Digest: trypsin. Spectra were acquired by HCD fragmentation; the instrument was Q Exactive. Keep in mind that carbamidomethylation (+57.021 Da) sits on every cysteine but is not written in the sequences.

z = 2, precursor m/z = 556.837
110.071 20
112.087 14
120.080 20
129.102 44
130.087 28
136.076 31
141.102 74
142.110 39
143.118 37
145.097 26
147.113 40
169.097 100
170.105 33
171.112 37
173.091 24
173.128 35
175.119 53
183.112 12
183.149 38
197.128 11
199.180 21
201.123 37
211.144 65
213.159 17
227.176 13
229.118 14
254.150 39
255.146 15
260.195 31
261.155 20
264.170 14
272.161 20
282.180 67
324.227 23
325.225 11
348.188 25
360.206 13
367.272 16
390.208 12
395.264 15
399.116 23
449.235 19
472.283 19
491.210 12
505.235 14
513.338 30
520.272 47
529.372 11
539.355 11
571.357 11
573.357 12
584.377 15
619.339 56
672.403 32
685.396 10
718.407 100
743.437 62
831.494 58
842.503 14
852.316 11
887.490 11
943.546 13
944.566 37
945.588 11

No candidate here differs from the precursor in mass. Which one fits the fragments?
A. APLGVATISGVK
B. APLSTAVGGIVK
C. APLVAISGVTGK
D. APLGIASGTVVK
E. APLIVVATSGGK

Which one? E, APLIVVATSGGK.

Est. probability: 99%
Fragment matches:
- 129.102: y1-H2O
- 130.087: y1-NH3
- 141.102: a2
- 147.113: y1
- 169.097: b2
- 254.150: int. VAT-H2O
- 261.155: y3
- 264.170: b3-H2O
- 272.161: int. VAT
- 282.180: b3
- 324.227: int. PLI
- 348.188: y4
- 367.272: a4
- 395.264: b4
- 449.235: y5
- 520.272: y6
- 619.339: y7
- 718.407: y8
- 831.494: y9
- 944.566: y10